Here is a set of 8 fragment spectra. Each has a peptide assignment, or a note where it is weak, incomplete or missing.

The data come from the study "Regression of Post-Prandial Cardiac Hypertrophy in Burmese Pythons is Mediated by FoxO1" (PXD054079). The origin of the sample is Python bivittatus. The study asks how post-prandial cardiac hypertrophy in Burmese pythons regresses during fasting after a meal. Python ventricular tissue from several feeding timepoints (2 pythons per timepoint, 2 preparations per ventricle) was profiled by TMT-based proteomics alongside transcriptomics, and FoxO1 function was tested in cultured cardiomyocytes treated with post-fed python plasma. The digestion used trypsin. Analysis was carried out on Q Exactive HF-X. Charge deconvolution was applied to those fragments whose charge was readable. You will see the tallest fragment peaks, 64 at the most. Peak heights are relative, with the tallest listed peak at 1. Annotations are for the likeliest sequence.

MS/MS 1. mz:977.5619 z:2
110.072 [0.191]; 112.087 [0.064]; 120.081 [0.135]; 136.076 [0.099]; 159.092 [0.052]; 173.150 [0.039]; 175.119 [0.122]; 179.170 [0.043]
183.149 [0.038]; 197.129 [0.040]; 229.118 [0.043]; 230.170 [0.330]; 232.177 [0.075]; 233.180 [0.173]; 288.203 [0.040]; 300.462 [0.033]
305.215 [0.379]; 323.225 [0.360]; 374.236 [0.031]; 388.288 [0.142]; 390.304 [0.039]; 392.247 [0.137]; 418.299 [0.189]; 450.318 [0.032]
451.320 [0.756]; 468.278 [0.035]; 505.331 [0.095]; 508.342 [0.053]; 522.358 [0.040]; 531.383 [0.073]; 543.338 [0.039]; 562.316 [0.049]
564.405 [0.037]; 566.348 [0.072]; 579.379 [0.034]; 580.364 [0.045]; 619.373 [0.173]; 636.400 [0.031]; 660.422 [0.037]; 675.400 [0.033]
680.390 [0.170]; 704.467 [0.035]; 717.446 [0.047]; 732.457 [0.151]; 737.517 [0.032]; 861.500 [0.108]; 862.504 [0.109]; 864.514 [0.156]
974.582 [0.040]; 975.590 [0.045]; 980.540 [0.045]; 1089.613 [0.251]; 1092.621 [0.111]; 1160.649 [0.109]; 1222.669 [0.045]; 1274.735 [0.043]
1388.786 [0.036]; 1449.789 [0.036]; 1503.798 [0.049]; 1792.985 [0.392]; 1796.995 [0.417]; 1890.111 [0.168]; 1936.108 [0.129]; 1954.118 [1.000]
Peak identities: 451.32 is y1 +K[TMTpro]; 566.35 is y2 +D; 680.39 is y3 +N; 864.51 is y5 +AL; 1092.62 is y7 +LD; 392.25 is b1 +[TMTpro]-S; 505.33 is b2 +L; 619.37 is b3 +N; 732.46 is b4 +L; 861.50 is b5 +E; 974.58 is b6 +L; 1089.61 is b7 +D; 1160.65 is b8 +A; 704.47 is a4; 305.22 is whole tag; 862.50 is b5+i; 975.59 is b6+i
Likeliest peptide: [TMTpro]-SLNLELDALNDK[TMTpro] as its M+1 isotope, probability 99%
Theoretical neutral mass: 1952.1076 Da
Share of listed intensity explained: 36%
Order not fixed by the main ion series: none

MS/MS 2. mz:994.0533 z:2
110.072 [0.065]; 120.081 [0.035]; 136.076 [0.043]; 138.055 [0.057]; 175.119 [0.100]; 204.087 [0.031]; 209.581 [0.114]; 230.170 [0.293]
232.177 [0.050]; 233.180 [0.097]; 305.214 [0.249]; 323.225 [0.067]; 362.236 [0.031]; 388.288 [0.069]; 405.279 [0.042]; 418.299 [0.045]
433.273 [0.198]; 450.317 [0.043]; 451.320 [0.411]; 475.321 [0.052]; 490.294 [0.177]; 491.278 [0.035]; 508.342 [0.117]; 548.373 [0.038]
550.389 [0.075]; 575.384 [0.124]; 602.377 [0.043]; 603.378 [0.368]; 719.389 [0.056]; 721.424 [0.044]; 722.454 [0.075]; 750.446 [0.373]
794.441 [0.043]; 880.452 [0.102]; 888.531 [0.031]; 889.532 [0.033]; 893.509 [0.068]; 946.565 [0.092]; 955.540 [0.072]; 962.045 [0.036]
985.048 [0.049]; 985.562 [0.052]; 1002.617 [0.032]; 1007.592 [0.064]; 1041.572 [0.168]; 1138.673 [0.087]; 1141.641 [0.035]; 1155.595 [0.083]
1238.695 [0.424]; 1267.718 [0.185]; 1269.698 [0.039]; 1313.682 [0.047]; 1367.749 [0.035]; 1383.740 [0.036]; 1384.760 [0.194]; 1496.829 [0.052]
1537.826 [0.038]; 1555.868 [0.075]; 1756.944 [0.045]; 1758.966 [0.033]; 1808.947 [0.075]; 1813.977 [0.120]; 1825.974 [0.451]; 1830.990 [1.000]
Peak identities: 175.12 is y1 +R; 888.53 is y8; 1138.67 is y10 +HL; 1267.72 is y11 +E; 362.24 is b1 +[TMTpro]-G; 491.28 is b2 +E; 719.39 is b4 +LD; 1155.60 is b8; 985.05 is precursor-17^2; 110.07 is Imm-H; 136.08 is Imm-Y; 305.21 is whole tag; 889.53 is y8+i
Likeliest peptide: [TMTpro]-GELDEHLGILGPYIR as its M+1 isotope, probability 60%

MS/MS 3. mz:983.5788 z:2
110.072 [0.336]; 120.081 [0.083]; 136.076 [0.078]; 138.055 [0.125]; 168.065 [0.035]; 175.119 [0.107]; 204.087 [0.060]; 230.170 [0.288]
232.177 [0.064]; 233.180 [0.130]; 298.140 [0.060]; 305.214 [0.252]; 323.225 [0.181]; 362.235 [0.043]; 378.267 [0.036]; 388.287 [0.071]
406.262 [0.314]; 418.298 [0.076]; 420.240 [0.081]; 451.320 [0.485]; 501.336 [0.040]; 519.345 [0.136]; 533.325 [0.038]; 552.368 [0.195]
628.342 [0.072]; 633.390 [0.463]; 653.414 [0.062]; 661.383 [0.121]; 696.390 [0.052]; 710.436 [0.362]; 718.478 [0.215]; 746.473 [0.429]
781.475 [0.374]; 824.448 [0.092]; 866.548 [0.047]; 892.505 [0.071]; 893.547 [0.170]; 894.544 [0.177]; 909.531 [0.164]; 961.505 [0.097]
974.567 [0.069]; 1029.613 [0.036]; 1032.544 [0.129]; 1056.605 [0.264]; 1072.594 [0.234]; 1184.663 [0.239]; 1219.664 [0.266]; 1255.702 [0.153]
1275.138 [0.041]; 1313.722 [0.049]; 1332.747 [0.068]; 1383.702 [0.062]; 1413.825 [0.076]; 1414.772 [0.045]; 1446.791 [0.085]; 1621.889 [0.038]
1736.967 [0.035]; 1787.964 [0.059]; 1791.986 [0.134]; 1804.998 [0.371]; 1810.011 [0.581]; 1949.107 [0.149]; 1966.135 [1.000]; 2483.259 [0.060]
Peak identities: 451.32 is y1 +K[TMTpro]; 552.37 is y2 +T; 653.41 is y3 +T; 710.44 is y4 +G; 781.48 is y5 +A; 909.53 is y6 +Q; 1072.59 is y7 +Y; 1219.66 is y8 +F; 1332.75 is y9 +I; 1446.79 is y10 +N; 406.26 is b1 +[TMTpro]-T; 519.35 is b2 +L; 633.39 is b3 +N; 746.47 is b4 +I; 893.55 is b5 +F; 1056.61 is b6 +Y; 1184.66 is b7 +Q; 1255.70 is b8 +A; 892.51 is y6-17; 501.34 is b2-18; 378.27 is a1; 718.48 is a4; 120.08 is Imm-F; 136.08 is Imm-Y; 305.21 is whole tag; 894.54 is b5+i
Likeliest peptide: [TMTpro]-TLNIFYQAGTTK[TMTpro] as its M+1 isotope, probability 90%
Theoretical neutral mass: 1964.1228 Da
Share of listed intensity explained: 51%
Order not fixed by the main ion series: none

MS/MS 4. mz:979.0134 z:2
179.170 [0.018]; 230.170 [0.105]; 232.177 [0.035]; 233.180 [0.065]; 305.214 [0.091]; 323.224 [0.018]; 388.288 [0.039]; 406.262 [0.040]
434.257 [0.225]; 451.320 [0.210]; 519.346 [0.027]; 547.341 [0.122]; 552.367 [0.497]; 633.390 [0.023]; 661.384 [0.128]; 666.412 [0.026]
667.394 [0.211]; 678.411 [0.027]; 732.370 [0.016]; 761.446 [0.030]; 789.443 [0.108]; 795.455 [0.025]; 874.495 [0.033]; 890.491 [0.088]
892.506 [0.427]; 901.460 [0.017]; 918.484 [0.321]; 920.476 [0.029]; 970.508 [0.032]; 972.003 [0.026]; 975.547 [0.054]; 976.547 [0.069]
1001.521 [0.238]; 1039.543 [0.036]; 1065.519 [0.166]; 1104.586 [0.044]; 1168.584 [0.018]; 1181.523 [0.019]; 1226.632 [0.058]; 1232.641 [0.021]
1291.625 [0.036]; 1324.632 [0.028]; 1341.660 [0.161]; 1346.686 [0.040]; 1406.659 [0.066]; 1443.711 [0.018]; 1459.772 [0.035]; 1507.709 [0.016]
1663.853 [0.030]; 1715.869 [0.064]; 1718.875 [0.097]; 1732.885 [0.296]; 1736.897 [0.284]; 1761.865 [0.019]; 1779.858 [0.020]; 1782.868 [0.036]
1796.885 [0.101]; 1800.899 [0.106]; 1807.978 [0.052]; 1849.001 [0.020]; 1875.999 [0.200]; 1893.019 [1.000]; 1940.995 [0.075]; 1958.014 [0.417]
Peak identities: 451.32 is y1 +K[TMTpro]; 552.37 is y2 +T; 667.39 is y3 +N[Deamidated]; 795.46 is y4 +Q; 892.51 is y5 +P; 1039.54 is y6 +M[Oxidation]; 1168.58 is y7 +E; 434.26 is b1 +[TMTpro]-E; 547.34 is b2 +L; 661.38 is b3 +N; 789.44 is b4 +Q; 918.48 is b5 +E; 1065.52 is b6 +M[Oxidation]; 874.50 is y5-18; 975.55 is y6-64; 1104.59 is y7-64; 1232.64 is y8-64; 1346.69 is y9-64; 1459.77 is y10-64; 901.46 is b5-17; 1001.52 is b6-64; 1226.63 is b8-64; 1341.66 is b9-64; 406.26 is a1; 519.35 is a2; 633.39 is a3; 761.45 is a4; 890.49 is a5; 970.51 is precursor-17^2; 305.21 is whole tag
Likeliest peptide: [TMTpro]-ELNQEM[Oxidation]PQN[Deamidated]TK[TMTpro], probability 70%; [TMTpro]-ELNQEM[Oxidation]PQ[Deamidated]NTK[TMTpro], probability 30%
The site of the modification is ambiguous.

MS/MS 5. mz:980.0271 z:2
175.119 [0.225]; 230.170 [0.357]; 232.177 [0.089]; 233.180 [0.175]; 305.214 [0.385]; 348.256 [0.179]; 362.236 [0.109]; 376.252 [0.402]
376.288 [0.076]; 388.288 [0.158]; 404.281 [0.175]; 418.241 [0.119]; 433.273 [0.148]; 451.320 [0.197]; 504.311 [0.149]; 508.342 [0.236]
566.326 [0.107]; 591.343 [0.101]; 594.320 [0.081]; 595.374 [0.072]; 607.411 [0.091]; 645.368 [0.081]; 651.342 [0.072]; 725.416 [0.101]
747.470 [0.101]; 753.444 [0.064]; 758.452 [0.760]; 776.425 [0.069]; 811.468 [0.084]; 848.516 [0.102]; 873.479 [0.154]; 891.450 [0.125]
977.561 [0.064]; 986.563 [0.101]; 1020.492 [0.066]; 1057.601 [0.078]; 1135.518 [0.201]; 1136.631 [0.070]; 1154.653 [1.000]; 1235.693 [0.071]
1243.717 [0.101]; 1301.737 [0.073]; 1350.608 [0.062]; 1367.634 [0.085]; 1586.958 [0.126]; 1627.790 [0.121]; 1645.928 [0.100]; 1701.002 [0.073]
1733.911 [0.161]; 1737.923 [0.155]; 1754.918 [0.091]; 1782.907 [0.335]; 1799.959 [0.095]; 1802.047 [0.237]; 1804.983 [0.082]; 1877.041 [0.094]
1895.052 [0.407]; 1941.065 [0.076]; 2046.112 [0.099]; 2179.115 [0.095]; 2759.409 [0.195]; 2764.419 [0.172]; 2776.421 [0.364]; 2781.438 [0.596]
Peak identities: 451.32 is y1 +K[TMTpro]; 508.34 is y2 +G; 607.41 is y3 +V; 811.47 is y5 +GM[Oxidation]; 376.25 is b1 +[TMTpro]-A; 594.32 is b2 +W[Dioxidation]; 651.34 is b3 +G; 747.47 is y5-64; 848.52 is y6-64; 977.56 is y7-64; 1136.63 is y8-18; 1301.74 is y11-64; 348.26 is a1; 566.33 is a2; 305.21 is whole tag
Likeliest peptide: [TMTpro]-AW[Dioxidation]GPGLETGM[Oxidation]VGK[TMTpro], probability 70%

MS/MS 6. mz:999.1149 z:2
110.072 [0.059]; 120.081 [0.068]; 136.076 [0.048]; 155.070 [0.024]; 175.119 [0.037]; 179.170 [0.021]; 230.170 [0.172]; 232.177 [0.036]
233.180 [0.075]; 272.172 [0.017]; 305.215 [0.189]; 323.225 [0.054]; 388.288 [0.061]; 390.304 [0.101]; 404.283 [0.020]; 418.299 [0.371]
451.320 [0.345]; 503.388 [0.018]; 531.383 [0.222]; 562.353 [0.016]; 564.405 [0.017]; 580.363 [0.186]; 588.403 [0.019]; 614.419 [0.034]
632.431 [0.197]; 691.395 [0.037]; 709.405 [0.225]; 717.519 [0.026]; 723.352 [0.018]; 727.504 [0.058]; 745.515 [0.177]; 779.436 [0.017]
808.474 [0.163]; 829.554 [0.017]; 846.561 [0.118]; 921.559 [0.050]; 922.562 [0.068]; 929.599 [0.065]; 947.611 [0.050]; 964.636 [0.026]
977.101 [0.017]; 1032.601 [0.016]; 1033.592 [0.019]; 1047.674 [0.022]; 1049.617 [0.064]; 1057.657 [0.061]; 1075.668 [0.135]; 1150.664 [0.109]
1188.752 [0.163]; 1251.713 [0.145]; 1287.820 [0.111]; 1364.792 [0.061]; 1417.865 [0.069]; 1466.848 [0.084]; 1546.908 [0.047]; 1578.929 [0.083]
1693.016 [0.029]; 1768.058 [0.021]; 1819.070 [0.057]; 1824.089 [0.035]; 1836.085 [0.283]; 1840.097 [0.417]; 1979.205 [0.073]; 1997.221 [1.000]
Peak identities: 451.32 is y1 +K[TMTpro]; 580.36 is y2 +E; 709.41 is y3 +E; 808.47 is y4 +V; 921.56 is y5 +L; 1049.62 is y6 +Q; 1150.66 is y7 +T; 1251.71 is y8 +T; 1364.79 is y9 +L; 1578.93 is y11 +LT; 418.30 is b1 +[TMTpro]-L; 531.38 is b2 +L; 632.43 is b3 +T; 745.52 is b4 +L; 846.56 is b5 +T; 947.61 is b6 +T; 1075.67 is b7 +Q; 1188.75 is b8 +L; 1287.82 is b9 +V; 562.35 is y2-18; 691.40 is y3-18; 614.42 is b3-18; 727.50 is b4-18; 929.60 is b6-18; 1057.66 is b7-18; 390.30 is a1; 503.39 is a2; 717.52 is a4; 1047.67 is a7; 305.22 is whole tag; 922.56 is y5+i
Likeliest peptide: [TMTpro]-LLTLTTQLVEEK[TMTpro] as its M+1 isotope, probability 99%
Theoretical neutral mass: 1995.2113 Da
Share of listed intensity explained: 55%
Order not fixed by the main ion series: none

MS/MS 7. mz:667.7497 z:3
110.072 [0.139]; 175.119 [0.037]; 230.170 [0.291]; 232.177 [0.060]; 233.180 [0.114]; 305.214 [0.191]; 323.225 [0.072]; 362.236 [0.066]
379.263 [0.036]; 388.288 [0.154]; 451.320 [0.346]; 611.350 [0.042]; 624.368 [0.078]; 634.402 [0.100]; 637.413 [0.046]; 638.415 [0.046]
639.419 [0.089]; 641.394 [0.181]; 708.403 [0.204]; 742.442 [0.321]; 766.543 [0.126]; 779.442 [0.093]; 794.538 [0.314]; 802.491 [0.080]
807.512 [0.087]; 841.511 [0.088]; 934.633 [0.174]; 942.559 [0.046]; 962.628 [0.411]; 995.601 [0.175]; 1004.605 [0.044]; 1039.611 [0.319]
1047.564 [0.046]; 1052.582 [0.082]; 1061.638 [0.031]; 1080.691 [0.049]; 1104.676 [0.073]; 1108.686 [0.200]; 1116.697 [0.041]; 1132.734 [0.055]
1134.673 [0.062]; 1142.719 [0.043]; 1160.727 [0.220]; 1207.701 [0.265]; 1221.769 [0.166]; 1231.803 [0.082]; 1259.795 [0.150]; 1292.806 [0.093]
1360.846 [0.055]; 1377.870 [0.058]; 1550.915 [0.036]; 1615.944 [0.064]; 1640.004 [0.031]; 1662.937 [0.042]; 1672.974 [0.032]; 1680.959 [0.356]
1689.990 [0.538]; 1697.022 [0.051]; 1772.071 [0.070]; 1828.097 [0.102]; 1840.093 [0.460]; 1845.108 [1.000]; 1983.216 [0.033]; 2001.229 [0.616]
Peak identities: 451.32 is y1 +K[TMTpro]; 641.39 is y2 +W[Trp->Kynurenin]; 742.44 is y3 +T; 841.51 is y4 +V; 942.56 is y5 +T; 1039.61 is y6 +P; 1207.70 is y8 +PA; 1640.00 is y9 +K[TMTpro]; 362.24 is b1 +[TMTpro]-G; 794.54 is b2 +K[TMTpro]; 962.63 is b4 +PA; 1160.73 is b6 +PT; 1259.80 is b7 +V; 1360.85 is b8 +T; 1550.92 is b9 +W[Trp->Kynurenin]; 624.37 is y2-17; 1142.72 is b6-18; 766.54 is a2; 934.63 is a4; 1132.73 is a6; 1231.80 is a7; 2001.23 is precursor; 305.21 is whole tag
Likeliest peptide: [TMTpro]-GK[TMTpro]PAPTVTW[Trp->Kynurenin]K[TMTpro], probability 90%
Theoretical neutral mass: 2000.2240 Da
Share of listed intensity explained: 43%
Order not fixed by the main ion series: P3-A4

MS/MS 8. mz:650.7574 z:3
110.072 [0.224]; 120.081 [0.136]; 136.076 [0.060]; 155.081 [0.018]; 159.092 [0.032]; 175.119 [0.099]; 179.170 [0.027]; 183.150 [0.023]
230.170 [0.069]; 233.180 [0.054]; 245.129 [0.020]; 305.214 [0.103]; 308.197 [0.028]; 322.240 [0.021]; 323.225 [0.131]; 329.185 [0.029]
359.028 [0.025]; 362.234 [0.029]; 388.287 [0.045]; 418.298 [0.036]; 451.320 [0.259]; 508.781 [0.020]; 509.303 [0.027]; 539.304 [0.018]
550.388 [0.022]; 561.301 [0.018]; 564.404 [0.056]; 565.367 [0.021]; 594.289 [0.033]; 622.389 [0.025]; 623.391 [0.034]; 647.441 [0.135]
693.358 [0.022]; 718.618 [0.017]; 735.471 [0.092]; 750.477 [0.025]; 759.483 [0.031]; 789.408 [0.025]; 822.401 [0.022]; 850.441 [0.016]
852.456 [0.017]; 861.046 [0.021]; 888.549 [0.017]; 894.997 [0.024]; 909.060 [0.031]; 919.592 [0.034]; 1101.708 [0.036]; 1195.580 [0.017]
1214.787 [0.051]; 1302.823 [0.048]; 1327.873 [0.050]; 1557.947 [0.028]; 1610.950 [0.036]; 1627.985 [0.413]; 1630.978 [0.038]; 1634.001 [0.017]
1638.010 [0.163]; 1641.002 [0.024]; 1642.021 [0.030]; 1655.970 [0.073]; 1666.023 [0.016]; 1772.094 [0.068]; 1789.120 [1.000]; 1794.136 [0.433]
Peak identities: 451.32 is y1 +K[TMTpro]; 550.39 is y2 +V; 647.44 is y3 +P; 1101.71 is y7; 1214.79 is y8 +L; 1327.87 is y9 +L; 362.23 is b1 +[TMTpro]-G; 509.30 is b2 +F; 622.39 is b3 +I; 735.47 is b4 +L; 919.59 is b6 +LA; 1302.82 is b9 +NLR; 120.08 is Imm-F; 305.21 is whole tag; 623.39 is b3+i
Likeliest peptide: [TMTpro]-GFILLANLRPVK[TMTpro] as its M+1 isotope, probability 99%
Theoretical neutral mass: 1948.2483 Da
Share of listed intensity explained: 23%
Order not fixed by the main ion series: N7-R9